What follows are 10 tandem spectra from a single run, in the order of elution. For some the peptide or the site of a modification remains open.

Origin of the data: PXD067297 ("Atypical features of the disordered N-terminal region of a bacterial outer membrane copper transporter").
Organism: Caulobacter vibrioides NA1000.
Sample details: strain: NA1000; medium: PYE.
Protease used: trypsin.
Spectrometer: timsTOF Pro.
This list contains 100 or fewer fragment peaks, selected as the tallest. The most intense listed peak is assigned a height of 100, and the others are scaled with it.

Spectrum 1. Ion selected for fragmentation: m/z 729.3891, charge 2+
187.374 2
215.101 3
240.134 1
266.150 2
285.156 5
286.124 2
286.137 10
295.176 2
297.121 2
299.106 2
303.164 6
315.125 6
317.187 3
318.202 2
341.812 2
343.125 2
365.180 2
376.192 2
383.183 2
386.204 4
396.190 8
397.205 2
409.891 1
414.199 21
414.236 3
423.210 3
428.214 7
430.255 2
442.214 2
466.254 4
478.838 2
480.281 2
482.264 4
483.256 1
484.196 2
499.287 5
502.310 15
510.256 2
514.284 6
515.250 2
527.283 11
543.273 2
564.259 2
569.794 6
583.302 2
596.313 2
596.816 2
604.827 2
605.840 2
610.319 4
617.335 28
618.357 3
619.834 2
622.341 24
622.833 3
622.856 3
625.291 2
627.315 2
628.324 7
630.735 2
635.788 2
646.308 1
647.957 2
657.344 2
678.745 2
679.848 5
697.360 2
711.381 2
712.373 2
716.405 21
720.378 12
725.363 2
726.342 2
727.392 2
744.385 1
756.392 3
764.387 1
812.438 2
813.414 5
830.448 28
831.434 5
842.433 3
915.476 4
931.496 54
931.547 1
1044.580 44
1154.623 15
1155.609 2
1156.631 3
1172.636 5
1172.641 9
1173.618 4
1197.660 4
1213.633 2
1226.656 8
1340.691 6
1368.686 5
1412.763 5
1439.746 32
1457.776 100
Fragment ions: 215.101 = b2+; 286.137 = b3+; 386.204 = a4+; 396.190 = b4-H2O+; 414.199 = b4+; 414.236 = int(AQIT); 428.214 = int(DAQI); 466.254 = y8++; 499.287 = a5+; 502.310 = y4+; 510.256 = b5-NH3+; 514.284 = y9-NH3++; 527.283 = b5+; 610.319 = b6-H2O+; 617.335 = y5+; 622.341 = y11++; 628.324 = b6+; 679.848 = y12++; 716.405 = y6+; 720.378 = prec-H2O++; 812.438 = y7-H2O+; 813.414 = y7-NH3+; 830.448 = y7+; 931.496 = y8+; 1044.580 = y9+; 1154.623 = y10-H2O+; 1155.609 = y10-NH3+; 1172.636 = y10+; 1226.656 = y11-NH3+; 1340.691 = y12-H2O+; 1457.776 = prec+
Best hit: VDAQITNVDK[Carbamidomethyl]AAR (prob. 0.75)

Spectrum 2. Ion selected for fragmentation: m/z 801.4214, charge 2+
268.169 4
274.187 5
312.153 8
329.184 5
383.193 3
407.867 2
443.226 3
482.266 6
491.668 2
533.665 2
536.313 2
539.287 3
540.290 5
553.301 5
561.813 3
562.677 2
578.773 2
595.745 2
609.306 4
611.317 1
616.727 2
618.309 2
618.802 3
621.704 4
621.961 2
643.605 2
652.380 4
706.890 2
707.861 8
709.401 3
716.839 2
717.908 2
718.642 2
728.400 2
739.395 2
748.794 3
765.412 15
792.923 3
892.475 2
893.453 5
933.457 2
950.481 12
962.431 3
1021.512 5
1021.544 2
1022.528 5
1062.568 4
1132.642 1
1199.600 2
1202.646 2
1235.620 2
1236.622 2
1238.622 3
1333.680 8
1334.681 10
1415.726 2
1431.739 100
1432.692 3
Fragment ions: 268.169 = b3+; 274.187 = y2+; 482.266 = b5+; 539.287 = int(PVDVAG); 540.290 = y4+; 609.306 = y11-H2O++; 618.309 = y11++; 707.861 = y13-NH3++; 709.401 = b8+; 765.412 = y6+; 792.923 = prec-NH3++; 893.453 = y7+; 933.457 = y8-NH3+; 950.481 = y8+; 1021.512 = y9+; 1062.568 = b11+; 1199.600 = b12+; 1235.620 = y11+; 1236.622 = y11+ isotope; 1334.681 = y12+; 1431.739 = y13+
Best hit: AVPVDVAGQPQHEVR (prob. 0.99)
PTMs: none
Chemical formula: C69H112N22O22
Monoisotopic mass: 1600.8322 Da

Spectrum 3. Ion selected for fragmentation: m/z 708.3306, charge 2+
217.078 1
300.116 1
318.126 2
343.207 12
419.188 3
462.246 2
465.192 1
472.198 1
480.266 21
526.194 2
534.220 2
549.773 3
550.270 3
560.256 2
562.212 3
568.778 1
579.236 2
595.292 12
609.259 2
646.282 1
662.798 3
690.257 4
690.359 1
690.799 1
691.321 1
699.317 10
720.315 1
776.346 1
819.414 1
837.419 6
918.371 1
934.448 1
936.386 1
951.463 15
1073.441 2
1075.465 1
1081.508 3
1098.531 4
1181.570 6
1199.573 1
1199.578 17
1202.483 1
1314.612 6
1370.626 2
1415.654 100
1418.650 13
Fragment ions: 217.078 = b2+; 300.116 = b3-H2O+; 318.126 = b3+; 343.207 = y3+; 465.192 = b4+; 472.198 = int(NELD); 480.266 = y4+; 549.773 = y9++; 550.270 = y9++ isotope; 562.212 = b5-NH3+; 579.236 = b5+; 595.292 = y5+; 690.359 = y6-H2O+; 699.317 = prec-H2O++; 819.414 = y7-H2O+; 837.419 = y7+; 918.371 = b8-H2O+; 934.448 = y8-NH3+; 936.386 = b8+; 951.463 = y8+; 1073.441 = b9+; 1081.508 = y9-NH3+; 1098.531 = y9+; 1181.570 = y10-H2O+; 1199.578 = y10+; 1314.612 = y11+; 1415.654 = prec+
Best hit: TDTFNELDHPAR (prob. 0.99)
PTMs: none
Chemical formula: C60H90N18O22
Monoisotopic mass: 1414.6477 Da

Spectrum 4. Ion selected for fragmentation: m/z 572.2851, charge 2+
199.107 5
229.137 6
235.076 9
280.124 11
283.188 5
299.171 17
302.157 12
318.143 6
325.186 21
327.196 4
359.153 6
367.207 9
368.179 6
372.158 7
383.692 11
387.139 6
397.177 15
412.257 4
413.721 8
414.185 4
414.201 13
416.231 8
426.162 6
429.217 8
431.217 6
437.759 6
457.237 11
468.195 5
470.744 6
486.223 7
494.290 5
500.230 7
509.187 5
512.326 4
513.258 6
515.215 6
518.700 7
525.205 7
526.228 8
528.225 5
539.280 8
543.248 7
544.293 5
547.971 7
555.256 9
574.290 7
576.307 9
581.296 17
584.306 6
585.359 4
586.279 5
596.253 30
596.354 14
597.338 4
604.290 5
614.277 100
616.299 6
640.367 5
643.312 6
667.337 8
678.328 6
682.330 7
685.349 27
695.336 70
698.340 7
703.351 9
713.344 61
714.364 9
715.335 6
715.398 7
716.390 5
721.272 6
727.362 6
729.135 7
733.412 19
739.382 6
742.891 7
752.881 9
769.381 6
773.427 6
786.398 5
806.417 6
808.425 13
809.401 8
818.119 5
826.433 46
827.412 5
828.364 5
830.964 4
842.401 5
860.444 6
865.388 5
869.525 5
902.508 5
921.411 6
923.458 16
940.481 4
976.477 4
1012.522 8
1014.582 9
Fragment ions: 299.171 = b3+; 318.143 = y3+; 414.201 = y4-NH3+; 431.217 = y4+; 513.258 = y5-NH3+; 543.248 = b5+; 584.306 = y6-NH3+; 614.277 = b6+; 685.349 = a7+; 695.336 = b7-H2O+; 698.340 = y7-H2O+; 713.344 = b7+; 808.425 = b8-H2O+; 809.401 = b8-NH3+; 826.433 = b8+; 828.364 = y8-NH3+; 923.458 = b9-NH3+; 940.481 = b9+
Best hit: QVAEDAVLNAN (prob. 0.99)
PTMs: none
Chemical formula: C47H78N14O19
Monoisotopic mass: 1142.5568 Da

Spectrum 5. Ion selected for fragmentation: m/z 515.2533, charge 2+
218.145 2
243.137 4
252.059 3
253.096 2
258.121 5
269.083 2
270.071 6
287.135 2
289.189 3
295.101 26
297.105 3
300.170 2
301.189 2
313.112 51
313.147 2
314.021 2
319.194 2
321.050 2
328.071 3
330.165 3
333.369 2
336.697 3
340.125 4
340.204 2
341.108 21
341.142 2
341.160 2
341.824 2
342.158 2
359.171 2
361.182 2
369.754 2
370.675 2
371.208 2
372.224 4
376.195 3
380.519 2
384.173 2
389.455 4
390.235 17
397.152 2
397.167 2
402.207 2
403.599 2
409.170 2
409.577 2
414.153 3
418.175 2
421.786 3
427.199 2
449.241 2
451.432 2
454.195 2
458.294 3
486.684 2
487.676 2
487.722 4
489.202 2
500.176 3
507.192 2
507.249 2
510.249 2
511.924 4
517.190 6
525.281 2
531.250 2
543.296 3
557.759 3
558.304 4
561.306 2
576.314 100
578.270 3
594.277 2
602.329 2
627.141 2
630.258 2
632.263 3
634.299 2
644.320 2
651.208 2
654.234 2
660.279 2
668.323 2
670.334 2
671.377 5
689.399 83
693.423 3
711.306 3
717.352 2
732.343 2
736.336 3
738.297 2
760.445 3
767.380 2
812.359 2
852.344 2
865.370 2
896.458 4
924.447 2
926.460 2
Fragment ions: 252.059 = b3-H2O+; 270.071 = b3+; 300.170 = int(IW); 301.189 = y3-H2O+; 313.112 = a4+; 319.194 = y3+; 341.108 = b4+; 341.160 = int(WAT-H2O); 359.171 = int(WAT); 371.208 = int(AIW); 372.224 = y4-H2O+; 390.235 = y4+; 454.195 = b5+; 558.304 = y5-H2O+; 576.314 = y5+; 671.377 = y6-H2O+; 689.399 = y6+; 711.306 = b7+; 760.445 = y7+; 812.359 = b8+; 865.370 = b9-H2O+; 896.458 = y9-H2O+
Best hit: DN[Ammonia-loss]GAIWATAK (prob. 0.70)

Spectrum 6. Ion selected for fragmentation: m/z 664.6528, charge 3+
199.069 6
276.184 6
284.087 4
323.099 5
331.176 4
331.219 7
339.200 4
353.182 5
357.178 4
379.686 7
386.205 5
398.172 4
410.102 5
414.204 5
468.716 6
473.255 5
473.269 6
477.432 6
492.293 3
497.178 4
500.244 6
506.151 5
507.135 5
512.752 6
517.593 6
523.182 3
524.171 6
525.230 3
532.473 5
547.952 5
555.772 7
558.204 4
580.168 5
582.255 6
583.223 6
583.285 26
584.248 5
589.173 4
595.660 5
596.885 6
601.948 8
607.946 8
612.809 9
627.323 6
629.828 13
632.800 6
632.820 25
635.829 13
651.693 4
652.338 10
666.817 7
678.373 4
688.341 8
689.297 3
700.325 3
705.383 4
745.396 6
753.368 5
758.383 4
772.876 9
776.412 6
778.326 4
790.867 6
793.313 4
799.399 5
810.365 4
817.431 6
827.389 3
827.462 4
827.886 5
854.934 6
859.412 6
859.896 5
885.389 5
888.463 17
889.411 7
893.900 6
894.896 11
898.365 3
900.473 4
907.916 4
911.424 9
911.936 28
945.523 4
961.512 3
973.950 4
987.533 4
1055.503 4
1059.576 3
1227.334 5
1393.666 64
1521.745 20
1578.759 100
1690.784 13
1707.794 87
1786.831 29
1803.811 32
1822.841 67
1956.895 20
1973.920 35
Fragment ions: 331.219 = y2+; 357.178 = int(LNE); 386.205 = a4+; 414.204 = b4+; 582.255 = b6-H2O+; 583.285 = y9++; 632.820 = y10++; 688.341 = y11-NH3++; 799.399 = y6-NH3+; 810.365 = b8-NH3+; 827.389 = b8+; 911.424 = y15++; 1521.745 = y12+; 1578.759 = y13+; 1690.784 = y14-NH3+; 1707.794 = y14+; 1803.811 = y15-H2O+
Best hit: GLNEGQ[Deamidated]QVGYELEQDRR (prob. 0.45); or GLNEGQQ[Deamidated]VGYELEQDRR (prob. 0.40)
The peaks do not settle the modification site.

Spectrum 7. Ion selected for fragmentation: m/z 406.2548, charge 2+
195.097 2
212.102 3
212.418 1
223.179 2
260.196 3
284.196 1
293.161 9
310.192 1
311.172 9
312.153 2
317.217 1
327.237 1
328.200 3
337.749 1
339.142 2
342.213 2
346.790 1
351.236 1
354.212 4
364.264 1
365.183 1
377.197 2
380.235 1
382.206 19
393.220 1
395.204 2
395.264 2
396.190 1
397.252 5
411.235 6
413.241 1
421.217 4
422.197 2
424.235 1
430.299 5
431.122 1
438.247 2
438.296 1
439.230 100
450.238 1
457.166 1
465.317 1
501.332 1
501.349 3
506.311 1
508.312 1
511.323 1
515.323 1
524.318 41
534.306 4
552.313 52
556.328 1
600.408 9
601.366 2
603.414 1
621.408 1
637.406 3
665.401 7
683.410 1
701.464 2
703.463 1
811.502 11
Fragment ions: nothing assigned
Best hit: unknown

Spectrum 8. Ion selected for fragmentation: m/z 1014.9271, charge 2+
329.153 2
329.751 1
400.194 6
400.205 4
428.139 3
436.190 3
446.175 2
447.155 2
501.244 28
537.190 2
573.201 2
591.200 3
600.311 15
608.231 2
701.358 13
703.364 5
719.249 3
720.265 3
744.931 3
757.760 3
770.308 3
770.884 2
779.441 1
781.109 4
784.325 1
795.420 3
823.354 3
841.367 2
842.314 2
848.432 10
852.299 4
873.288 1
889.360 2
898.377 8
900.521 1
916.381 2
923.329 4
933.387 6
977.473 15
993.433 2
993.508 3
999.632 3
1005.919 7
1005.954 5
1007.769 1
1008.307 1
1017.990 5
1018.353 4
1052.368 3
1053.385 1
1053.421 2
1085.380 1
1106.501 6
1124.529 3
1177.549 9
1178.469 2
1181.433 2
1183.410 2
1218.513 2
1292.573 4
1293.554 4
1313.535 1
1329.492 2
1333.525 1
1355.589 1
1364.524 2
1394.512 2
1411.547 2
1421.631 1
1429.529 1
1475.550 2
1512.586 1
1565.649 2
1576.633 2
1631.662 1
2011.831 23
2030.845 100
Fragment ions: 329.153 = y3+; 400.194 = y4+; 446.175 = b4-H2O+; 447.155 = b4-NH3+; 501.244 = y5+; 591.200 = b6-NH3+; 600.311 = y6+; 608.231 = b6+; 701.358 = y7+; 719.249 = b7-H2O+; 848.432 = y8+; 852.299 = b8+; 889.360 = y17-NH3++; 923.329 = b9+; 933.387 = y18++; 977.473 = y9+; 1005.919 = prec-H2O++; 1052.368 = b10+; 1106.501 = y10+; 1177.549 = y11+; 1181.433 = b11+; 1292.573 = y12+; 1411.547 = b13-H2O+; 1421.631 = y13+; 1429.529 = b13+; 1565.649 = y15+
Best hit: YADNGSEDAEEFTVTAN[Ammonia-loss]GR (prob. 0.70)

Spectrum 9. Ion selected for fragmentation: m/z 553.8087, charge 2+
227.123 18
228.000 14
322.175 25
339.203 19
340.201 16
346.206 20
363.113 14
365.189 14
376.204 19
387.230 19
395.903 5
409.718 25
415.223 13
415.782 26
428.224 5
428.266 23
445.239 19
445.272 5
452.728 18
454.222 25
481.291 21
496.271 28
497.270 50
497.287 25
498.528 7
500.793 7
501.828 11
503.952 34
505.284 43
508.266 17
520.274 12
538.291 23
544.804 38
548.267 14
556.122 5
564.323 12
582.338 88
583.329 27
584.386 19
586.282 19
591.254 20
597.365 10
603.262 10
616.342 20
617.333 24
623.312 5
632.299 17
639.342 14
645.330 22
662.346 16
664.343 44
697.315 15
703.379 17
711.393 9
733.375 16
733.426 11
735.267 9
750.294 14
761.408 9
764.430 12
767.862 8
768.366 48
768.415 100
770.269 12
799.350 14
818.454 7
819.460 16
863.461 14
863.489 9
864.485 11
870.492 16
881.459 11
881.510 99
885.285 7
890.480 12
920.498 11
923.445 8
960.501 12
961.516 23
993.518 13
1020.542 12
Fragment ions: 322.175 = b3-NH3+; 339.203 = b3+; 346.206 = y4+; 376.204 = y7-NH3++; 409.718 = b7++; 445.239 = b8++; 445.272 = y5+; 505.284 = y9++; 544.804 = prec-H2O++; 582.338 = y6+; 662.346 = b5+; 761.408 = b6+; 768.415 = y7+; 864.485 = y8-NH3+; 881.510 = y8+; 960.501 = b9+
Best hit: PQLWHVGAAK (prob. 0.99)
PTMs: none
Chemical formula: C52H79N15O12
Monoisotopic mass: 1105.6033 Da

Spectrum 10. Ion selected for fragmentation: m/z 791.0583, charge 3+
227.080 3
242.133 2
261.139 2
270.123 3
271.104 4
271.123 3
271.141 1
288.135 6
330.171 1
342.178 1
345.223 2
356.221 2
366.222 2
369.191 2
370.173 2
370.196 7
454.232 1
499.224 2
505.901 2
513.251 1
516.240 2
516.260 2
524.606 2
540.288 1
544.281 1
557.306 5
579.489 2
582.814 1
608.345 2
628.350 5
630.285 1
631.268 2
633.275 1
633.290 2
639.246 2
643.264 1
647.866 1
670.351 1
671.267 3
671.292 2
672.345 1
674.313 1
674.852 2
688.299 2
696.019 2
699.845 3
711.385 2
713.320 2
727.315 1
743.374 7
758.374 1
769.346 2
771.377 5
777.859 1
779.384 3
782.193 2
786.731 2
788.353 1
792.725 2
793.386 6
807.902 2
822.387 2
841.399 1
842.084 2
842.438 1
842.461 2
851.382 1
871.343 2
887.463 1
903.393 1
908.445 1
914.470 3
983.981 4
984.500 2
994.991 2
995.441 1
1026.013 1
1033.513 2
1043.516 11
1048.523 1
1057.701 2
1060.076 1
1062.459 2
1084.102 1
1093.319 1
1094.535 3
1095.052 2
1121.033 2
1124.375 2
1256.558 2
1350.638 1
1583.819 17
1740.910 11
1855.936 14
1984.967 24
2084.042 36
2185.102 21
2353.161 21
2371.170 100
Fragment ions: 270.123 = b2-H2O+; 288.135 = b2+; 345.223 = y3+; 369.191 = b3-H2O+; 516.240 = b4+; 540.288 = y5-NH3+; 557.306 = y5+; 582.814 = y11++; 628.350 = y6+; 631.268 = b5+; 671.267 = b6-NH3+; 688.299 = b6+; 711.385 = y7-H2O+; 743.374 = y14++; 769.346 = b7-H2O+; 777.859 = b14-NH3++; 842.438 = y16++; 914.470 = y9+; 983.981 = y19-H2O++; 1033.513 = y10-H2O+; 1740.910 = y17+; 1855.936 = y18+; 1984.967 = y19+; 2084.042 = y20+; 2185.102 = y21+; 2371.170 = prec+
Best hit: WTVEN[Deamidated]GVVASYIHNATAPDLGR (prob. 0.98)
PTMs: deamidation on N5
Chemical formula: C105H159N29O34
Monoisotopic mass: 2370.1604 Da